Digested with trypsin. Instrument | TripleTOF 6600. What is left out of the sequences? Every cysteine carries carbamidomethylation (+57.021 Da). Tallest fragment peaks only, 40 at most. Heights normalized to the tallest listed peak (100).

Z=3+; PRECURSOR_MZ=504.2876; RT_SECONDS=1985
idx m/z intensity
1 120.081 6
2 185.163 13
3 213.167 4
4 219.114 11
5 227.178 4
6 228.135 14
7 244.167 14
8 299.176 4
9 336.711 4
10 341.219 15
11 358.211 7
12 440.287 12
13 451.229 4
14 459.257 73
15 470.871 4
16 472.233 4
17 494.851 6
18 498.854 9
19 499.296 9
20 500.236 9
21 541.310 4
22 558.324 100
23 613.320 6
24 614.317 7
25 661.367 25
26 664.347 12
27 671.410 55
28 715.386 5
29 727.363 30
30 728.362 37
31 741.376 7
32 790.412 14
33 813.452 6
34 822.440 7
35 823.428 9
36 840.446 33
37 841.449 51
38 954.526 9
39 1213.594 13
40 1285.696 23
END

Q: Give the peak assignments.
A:
244.167,y2+ +PK
358.211,y3+ +N
459.257,y4+ +T
558.324,y5+ +V
671.410,y6+ +L
228.135,b2+ +VQ
341.219,b3+ +I
440.287,b4+ +V
727.363,b7+ +GDD
840.446,b8+ +L
822.440,b8-H2O+
823.428,b8-NH3+

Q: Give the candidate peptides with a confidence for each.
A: VQIVGDDLLVTNPK (0.99)